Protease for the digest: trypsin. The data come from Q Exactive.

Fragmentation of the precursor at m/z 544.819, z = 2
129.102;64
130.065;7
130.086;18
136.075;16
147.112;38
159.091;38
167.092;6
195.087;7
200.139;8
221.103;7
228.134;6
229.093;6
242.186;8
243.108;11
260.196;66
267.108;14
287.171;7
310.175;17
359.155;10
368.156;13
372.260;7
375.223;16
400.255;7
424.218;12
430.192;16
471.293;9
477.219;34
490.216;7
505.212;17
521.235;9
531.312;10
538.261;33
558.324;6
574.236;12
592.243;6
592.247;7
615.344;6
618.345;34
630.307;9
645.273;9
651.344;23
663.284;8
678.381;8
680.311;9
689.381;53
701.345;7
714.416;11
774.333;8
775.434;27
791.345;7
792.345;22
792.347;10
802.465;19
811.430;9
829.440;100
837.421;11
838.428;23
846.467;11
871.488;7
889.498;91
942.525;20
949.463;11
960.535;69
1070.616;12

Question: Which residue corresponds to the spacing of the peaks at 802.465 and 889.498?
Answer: The gap comes to 87.033. The residue that fits is serine (S), residue mass 87.032.

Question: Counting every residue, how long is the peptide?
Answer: It has 11 residues.

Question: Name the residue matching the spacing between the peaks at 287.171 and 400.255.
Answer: Gap: 113.084 | Match: leucine or isoleucine (L/I) | Residue mass: 113.084

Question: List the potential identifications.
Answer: KASIASGVDIK
Match probability: 0.99
Runners-up: none

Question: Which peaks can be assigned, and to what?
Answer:
829.440 → b(9)
889.498 → y(9)
960.535 → y(10)
260.196 → y(2)
129.102 → y(1)-H2O
689.381 → y(7)
147.112 → y(1)
618.345 → y(6)
942.525 → b(10)
802.465 → y(8)
130.086 → y(1)-NH3
375.223 → y(3)
714.416 → b(8)
359.155 → internal-SGVD
531.312 → y(5)
811.430 → b(9)-H2O
471.293 → b(5)
242.186 → y(2)-H2O
200.139 → b(2)
871.488 → y(9)-H2O
372.260 → a(4)
400.255 → b(4)
287.171 → b(3)
615.344 → b(7)
558.324 → b(6)